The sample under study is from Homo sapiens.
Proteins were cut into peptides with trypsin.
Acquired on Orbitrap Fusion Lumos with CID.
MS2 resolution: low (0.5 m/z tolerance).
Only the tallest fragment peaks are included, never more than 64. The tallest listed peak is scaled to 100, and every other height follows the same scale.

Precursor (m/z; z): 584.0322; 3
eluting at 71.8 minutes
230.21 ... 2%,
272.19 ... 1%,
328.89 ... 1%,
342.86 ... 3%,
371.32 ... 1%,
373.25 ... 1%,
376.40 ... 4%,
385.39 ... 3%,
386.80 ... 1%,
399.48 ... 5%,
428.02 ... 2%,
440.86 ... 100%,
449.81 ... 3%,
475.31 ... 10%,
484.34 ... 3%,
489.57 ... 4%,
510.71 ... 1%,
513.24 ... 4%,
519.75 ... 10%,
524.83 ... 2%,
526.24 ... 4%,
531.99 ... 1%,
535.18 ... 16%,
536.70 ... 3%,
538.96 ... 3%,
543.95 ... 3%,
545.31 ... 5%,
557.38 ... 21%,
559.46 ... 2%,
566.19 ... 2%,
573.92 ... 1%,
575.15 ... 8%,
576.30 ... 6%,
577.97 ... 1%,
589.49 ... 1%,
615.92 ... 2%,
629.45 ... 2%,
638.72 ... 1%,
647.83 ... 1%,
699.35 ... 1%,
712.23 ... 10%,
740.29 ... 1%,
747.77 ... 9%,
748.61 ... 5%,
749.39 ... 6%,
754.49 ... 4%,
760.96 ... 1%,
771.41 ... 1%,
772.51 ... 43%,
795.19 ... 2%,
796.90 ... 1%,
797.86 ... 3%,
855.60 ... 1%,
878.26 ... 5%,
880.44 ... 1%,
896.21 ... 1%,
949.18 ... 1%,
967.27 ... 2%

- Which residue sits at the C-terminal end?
  Lysine [K].

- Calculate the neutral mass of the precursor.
  M = (m/z − 1.00728) × 3 = 1749.075 Da.

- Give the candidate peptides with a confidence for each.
  (+229.16)-PK(+229.16)IT(+79.97)PVTVK(+229.16)
Chance of being right: 99%

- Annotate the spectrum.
  342.86 -> b2^2+ | 376.40 -> y1 | 399.48 -> b3^2+ | 440.86 -> b4-H3PO4^2+ | 475.31 -> y2 | 489.57 -> b5-H3PO4^2+ | 538.96 -> b6-H3PO4^2+ | 629.45 -> b7-H2O^2+ | 712.23 -> y8^2+ | 754.49 -> y5-H2O | 772.51 -> y5

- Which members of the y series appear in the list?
  y1, y2, y5 and y8.

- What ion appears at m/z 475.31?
  The ion observed at m/z 475.31 is y2. It represents the last 2 residues (VK), charge 1+.

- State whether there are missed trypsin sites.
  Missed sites: 1, after K2.

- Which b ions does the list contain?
  b2 and b3.